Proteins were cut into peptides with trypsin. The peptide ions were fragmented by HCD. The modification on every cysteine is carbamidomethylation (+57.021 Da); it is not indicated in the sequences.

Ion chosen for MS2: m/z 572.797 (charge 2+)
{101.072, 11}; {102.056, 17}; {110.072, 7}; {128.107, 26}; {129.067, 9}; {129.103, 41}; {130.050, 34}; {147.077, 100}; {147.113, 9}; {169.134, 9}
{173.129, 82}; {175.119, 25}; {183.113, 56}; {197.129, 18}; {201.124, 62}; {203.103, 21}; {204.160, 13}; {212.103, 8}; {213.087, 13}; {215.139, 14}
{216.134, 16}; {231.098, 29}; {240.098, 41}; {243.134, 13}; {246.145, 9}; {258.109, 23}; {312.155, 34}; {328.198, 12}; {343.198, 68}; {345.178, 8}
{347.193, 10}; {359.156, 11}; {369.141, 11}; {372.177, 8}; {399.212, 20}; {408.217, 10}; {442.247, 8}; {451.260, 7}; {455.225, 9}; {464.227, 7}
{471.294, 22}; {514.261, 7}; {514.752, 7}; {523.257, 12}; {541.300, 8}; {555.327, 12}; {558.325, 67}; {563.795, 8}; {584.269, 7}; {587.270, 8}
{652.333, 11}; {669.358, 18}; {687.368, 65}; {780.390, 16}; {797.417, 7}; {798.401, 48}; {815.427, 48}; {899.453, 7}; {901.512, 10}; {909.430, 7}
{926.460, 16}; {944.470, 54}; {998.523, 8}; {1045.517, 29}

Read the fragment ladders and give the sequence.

Precursor: m/z 572.797; charge: 2+; neutral mass: 1143.579 Da.

y series, C-terminal residue first, counted from water plus a proton (19.018):
y1 147.077: +128.059 = Q
y2 246.145: +99.068 = V
y3 343.198: +97.053 = P
y4 471.294: +128.096 = K
y5 558.325: +87.031 = S
y6 687.368: +129.043 = E
y7 815.427: +128.059 = Q
y8 944.470: +129.043 = E
y9 1045.517: +101.047 = T
The gap from the last y ion to the whole peptide (MH+) is 99.07, which corresponds to V

In the b series, reading runs from the N-terminus and begins at a proton (1.007):
b2 201.124: +200.117 = a gap (could be L/I + S, or T + V, in either order)
b ion 587.270: +386.146 = a stretch of undetermined residues
b ion 899.453: +312.183 = possibly R + R
b ion 998.523: +99.070 = V
End of the b ladder to MH+ - H2O: 128.05 = Q

Record: peptide VTEQESKPVQ, matched; mass 1143.577 Da, calculated.

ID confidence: 0.99
Annotation: immonium Q 101.072, immonium E 102.056, y1-18 129.067, y1-17 130.050, y1 147.077, int PV-28 169.134, a2 173.129, b2-18 183.113, int PV 197.129, b2 201.124, int TE-28 203.103, int TE-18 213.087, int SK 216.134, int TE 231.098, int EQ-18 240.098, y2 246.145, int EQ 258.109, b3-18 312.155, y3 343.198, int ESK 345.178, int TEQ 359.156, y7-18^2+ 399.212, y7^2+ 408.217, y8-17^2+ 464.227, y4 471.294, y9-18^2+ 514.261, y9-17^2+ 514.752, y9^2+ 523.257, y5-17 541.300, y5 558.325, prec-18^2+ 563.795, b5 587.270, y6-18 669.358, y6 687.368, y7-18 797.417, y7-17 798.401, y7 815.427, b8 899.453, y8-18 926.460, y8 944.470, b9 998.523, y9 1045.517